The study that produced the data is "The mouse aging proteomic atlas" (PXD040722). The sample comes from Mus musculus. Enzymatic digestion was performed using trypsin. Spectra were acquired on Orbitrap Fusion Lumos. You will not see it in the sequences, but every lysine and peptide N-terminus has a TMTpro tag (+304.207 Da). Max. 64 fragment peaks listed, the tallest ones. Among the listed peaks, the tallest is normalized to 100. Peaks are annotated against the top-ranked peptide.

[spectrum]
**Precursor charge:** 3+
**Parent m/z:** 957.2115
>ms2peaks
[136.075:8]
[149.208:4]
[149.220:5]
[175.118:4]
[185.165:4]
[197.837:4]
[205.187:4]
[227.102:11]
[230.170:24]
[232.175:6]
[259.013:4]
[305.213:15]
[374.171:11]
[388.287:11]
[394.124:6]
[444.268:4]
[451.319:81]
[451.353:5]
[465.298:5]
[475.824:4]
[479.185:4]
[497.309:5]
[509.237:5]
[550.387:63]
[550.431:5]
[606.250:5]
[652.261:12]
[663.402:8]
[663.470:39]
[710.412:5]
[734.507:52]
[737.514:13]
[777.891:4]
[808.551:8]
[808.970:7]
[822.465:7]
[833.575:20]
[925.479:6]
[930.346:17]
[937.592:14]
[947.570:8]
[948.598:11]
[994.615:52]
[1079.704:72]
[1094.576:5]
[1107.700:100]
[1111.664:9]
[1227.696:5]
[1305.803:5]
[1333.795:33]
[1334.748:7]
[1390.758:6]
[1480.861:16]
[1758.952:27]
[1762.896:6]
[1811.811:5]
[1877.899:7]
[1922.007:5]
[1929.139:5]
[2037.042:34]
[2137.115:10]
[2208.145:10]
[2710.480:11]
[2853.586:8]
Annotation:
451.319 → y1+
550.387 → y2+
663.470 → y3+
734.507 → y4+
833.575 → y5+
948.598 → y6+
1111.664 → y7+
737.514 → b1+
808.551 → b2+
937.592 → b3+
994.615 → b4+
1107.700 → b5+
1333.795 → b7+
1480.861 → b8+
822.465 → b9++
1758.952 → b10+
1922.007 → b11+
2037.042 → b12+
1079.704 → a5+
1305.803 → a7+
227.102 → int(PE)
374.171 → int(PEF)
394.124 → int(DYD)
652.261 → int(PEFYD)
136.075 → immonium Y
305.213 → cleaved tag
Candidate: KAEGIPEFYDYDVALVK, very high
PTMs: only the fixed ones
Formula: C116[13C]21H212N22[15N]6O37
Backbone bonds with an ion: 15 of 16
Residues whose order the peaks leave open: P6-E7